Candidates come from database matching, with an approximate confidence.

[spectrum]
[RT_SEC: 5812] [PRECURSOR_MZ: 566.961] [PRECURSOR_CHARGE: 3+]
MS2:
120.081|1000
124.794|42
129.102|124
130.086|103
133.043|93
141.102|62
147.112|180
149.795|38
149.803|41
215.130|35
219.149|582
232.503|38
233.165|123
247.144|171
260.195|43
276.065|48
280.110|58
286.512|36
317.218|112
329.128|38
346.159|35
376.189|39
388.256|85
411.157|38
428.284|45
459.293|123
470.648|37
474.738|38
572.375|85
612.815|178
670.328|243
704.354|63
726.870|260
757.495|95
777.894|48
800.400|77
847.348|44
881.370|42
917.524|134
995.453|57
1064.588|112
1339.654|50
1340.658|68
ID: VFLDC[Carbamidomethyl]FC[Carbamidomethyl]K[Carbamidomethyl]IAAGIK (prob. 0.90)
Modified residues: carbamidomethylation on C5, carbamidomethylation on C7 and carbamidomethylation on K8
Molecular formula: C77H123N19O20S2
Monoisotopic mass: 1697.8633 Da
Stretches of unproven order: none
Ions assigned:
120.081 → immonium F
219.149 → a2
726.870 → y12++
670.328 → y11++
147.112 → y1
612.815 → y10++
247.144 → b2
917.524 → y8
129.102 → y1-H2O
459.293 → y5
317.218 → y3
1064.588 → y9
130.086 → y1-NH3
757.495 → y7
133.043 → immonium C(cam)
572.375 → y6
388.256 → y4
800.400 → y13++
1340.658 → y11 isotope
1339.654 → y11
276.065 → internal DC[Carbamidomethyl]
260.195 → y2
376.189 → internal FLD

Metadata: Protease: trypsin. Note that the data were acquired on Orbitrap Exploris 480 with HCD fragmentation.